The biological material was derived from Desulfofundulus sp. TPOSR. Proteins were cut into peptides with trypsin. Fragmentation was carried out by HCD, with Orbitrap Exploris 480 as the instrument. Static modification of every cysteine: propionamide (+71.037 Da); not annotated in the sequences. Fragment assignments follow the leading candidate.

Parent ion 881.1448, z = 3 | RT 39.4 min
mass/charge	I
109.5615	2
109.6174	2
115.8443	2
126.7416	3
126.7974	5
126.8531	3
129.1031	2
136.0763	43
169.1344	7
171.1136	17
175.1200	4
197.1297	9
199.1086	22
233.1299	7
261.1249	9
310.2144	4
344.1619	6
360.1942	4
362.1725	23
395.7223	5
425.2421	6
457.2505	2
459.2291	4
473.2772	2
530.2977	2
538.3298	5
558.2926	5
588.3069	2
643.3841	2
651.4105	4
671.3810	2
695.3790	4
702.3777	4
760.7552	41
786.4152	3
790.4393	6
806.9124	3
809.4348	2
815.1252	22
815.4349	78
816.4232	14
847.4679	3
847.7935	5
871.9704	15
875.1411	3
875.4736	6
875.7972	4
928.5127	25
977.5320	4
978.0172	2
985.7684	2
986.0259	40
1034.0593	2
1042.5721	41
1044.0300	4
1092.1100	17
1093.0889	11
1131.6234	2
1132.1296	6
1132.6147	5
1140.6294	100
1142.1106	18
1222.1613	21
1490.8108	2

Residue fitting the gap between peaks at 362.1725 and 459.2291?
With a residue mass of 97.0528, proline (P) matches the gap of 97.0566.

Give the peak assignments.
y1 = 175.1200; y7 = 790.4393; y7^2+ = 395.7223; y12^2+ = 702.3777; y14^2+ = 815.4349; y15^2+ = 871.9704; y16^2+ = 928.5127; y17^2+ = 986.0259; y18^2+ = 1042.5721; y19^2+ = 1092.1100; y20^2+ = 1140.6294; y20^3+ = 760.7552; y21^2+ = 1222.1613; b2 = 199.1086; b3 = 362.1725; b4 = 459.2291; b5 = 558.2926; b6 = 671.3810; b7 = 786.4152; y14-17^2+ = 806.9124; y18-17^2+ = 1034.0593; y20-18^2+ = 1131.6234; y20-17^2+ = 1132.1296; b3-18 = 344.1619; a2 = 171.1136; a5 = 530.2977; a6 = 643.3841; parent-18^3+ = 875.1411; parent-17^3+ = 875.4736; int. PV-28 = 169.1344; int. PV = 197.1297; int. PY-28 = 233.1299; int. PY = 261.1249; int. PVI = 310.2144; int. YPV = 360.1942; int. PVID = 425.2421; int. PYPV = 457.2505; int. YPVI = 473.2772; int. PVIDL = 538.3298; int. PVIDLL = 651.4105; Imm-Y = 136.0763

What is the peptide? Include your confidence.
TPYPVIDLLPEQKELDRLGGTMR (0.99)